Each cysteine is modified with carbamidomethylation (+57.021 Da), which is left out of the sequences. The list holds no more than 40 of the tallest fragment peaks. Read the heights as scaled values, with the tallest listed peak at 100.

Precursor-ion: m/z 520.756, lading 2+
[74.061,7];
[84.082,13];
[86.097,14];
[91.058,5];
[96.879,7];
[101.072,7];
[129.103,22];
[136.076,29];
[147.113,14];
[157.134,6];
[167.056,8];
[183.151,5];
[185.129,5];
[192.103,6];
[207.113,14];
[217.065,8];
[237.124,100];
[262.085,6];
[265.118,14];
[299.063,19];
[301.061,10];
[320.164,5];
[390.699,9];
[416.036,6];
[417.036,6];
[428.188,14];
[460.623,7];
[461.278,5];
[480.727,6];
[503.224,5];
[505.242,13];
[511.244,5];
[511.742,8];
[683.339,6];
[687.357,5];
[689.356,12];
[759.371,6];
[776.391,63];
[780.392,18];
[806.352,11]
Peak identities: 74.061 a1+, 84.082 imm(K-NH3), 86.097 imm(L/I), 129.103 y1-H2O+, 136.076 imm(Y), 147.113 y1+, 237.124 a2+, 265.118 b2+, 461.278 y4+, 511.742 precursor-H2O++, 689.356 y6+, 759.371 y7-NH3+, 776.391 y7+
Assignment: TYSNNSNLK
Certainty: secure, 99%
Other possibilities: none in contention
Modifications: none | Elemental formula: C43H69N13O17 | Bonds covered: 4 of 8 | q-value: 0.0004 | Organism: Saccharomyces cerevisiae | Measured neutral mass: 1039.497 Da | Order not shown by the fragments: T1-Y2, S6-L8

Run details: The sample under study is from Saccharomyces cerevisiae. FLAG-tagged Xrn1 interactome affinity purified from yeast, separated by SDS-PAGE, in-gel trypsin digestion, LC-MS/MS on Q Exactive. Experimental condition: treatment: anti-FLAG pull-down (bait Xrn1-FLAG); extract: SDS-PAGE in-gel tryptic digest. enzyme=trypsin. MS instrument: Q Exactive | fragmentation: HCD.